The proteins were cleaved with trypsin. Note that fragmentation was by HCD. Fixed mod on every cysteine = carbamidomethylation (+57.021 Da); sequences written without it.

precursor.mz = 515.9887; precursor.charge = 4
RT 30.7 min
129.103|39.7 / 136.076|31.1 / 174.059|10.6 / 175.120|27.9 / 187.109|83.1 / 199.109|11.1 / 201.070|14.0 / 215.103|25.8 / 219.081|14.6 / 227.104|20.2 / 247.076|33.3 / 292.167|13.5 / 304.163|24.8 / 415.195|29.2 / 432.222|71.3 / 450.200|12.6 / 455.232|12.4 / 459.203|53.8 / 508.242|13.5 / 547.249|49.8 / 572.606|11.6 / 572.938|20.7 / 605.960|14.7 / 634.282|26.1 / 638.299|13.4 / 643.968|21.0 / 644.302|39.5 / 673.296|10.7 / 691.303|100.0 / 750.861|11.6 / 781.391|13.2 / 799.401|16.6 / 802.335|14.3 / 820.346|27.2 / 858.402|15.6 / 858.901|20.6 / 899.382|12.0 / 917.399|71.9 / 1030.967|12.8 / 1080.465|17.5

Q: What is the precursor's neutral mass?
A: 2059.926 Da, i.e. (m/z − 1.00728) × 4.

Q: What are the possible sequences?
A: MDVTDKYKYPEGSDQER
Confidence in the match: 0.99

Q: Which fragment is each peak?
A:
  175.120 y1
  304.163 y2
  432.222 y3
  547.249 y4
  634.282 y5
  691.303 y6
  820.346 y7
  917.399 y8
  459.203 y8(2+)
  1080.465 y9
  858.402 y14(2+)
  572.606 y14(3+)
  643.968 y16(3+)
  247.076 b2
  415.195 y3-NH3
  802.335 y7-H2O
  899.382 y8-H2O
  450.200 y8-H2O(2+)
  219.081 a2
  1030.967 parent(2+)
  187.109 int DV-CO
  199.109 int PE-CO
  215.103 int DV
  227.104 int PE
  292.167 int KY
  455.232 int YKY
  508.242 int TDKY
  136.076 imm. Y
  572.938 y14(3+) 13C
  644.302 y16(3+) 13C
  858.901 y14(2+) 13C

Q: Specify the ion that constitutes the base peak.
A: m/z 691.303 is labelled y6, which refers to the last 6 residues (GSDQER), charge 1+.

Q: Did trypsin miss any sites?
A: Cleavage was missed after K6 and K8, for a total of 2.

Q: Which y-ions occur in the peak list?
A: y1, y2, y3, y4, y5, y6, y7, y8, y9, y14 and y16.

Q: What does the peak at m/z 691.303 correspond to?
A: m/z: 691.303 | Ion: y6 | Description: the last 6 residues (GSDQER), charge 1+